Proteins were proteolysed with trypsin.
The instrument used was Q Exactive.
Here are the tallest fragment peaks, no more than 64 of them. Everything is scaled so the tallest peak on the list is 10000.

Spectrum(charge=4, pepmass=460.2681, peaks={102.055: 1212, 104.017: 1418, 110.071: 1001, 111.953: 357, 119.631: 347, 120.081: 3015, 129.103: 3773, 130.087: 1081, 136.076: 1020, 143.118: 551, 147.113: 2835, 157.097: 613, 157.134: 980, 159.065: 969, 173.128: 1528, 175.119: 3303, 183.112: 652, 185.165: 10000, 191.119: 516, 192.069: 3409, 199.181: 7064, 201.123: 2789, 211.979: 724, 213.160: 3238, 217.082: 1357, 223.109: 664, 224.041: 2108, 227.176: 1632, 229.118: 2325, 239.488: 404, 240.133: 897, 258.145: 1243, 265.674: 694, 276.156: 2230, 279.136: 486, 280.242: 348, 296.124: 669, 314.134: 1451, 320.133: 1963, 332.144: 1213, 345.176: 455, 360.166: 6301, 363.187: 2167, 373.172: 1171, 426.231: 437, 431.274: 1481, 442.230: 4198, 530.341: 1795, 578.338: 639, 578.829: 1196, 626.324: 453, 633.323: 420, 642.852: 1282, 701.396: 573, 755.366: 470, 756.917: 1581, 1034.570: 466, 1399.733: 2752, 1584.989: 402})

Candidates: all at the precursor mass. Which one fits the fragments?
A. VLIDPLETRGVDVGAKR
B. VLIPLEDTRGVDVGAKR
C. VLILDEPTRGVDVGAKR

Candidate C: VLILDEPTRGVDVGAKR. Tally of matched b and y ions: 6 for A, 6 for B and 9 for C.

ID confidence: secure, 99%
Peak annotations: 185.17 -> a2; 175.12 -> y1; 213.16 -> b2; 1399.73 -> y13; 530.34 -> y5; 756.92 -> y14^2+; 431.27 -> y4; 642.85 -> y12^2+; 102.06 -> imm. E; 265.67 -> y5^2+; 578.34 -> y11^2+; 626.32 -> internal PTRGVD